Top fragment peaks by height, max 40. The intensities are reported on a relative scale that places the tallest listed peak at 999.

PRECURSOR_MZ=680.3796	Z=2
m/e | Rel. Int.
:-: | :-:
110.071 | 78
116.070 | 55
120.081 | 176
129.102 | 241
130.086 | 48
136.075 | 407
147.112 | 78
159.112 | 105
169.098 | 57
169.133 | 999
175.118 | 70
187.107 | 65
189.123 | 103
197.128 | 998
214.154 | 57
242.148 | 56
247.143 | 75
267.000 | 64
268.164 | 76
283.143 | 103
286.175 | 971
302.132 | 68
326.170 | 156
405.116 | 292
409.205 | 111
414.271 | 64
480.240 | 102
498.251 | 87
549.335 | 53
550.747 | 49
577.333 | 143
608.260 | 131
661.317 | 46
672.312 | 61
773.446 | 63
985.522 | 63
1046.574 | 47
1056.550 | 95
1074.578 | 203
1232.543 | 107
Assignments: 189.123 y(2) +VA | 286.175 y(3) +P | 414.271 b(4) | 577.333 b(5) +Y | 773.446 b(7) +PV | 1074.578 b(10) +ETA | 268.164 y(3)-H2O | 985.522 b(9)-H2O | 549.335 a(5) | 302.132 int(ETA) | 326.170 int(PVE) | 498.251 int(PVETA) | 136.075 imm. Y
Proposed sequence: KVSVYPVETAPVA
Confidence: 90%
Mods: none | Monoisotopic mass: 1358.7446 Da | Precursor error: +0.1 ppm | Matched intensity: 36% | Backbone bonds with an ion: 5 of 12 | Observed mass: 1358.745 Da | Specificity: one end was not made by the enzyme | Order not fixed by the main ion series: K1-V4, P6-V7, E8-A10, V12-A13

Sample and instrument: The digestion used trypsin. The instrument in this experiment was Q Exactive. Fragment peaks have been charge-reduced to 1+ wherever their charge could be determined.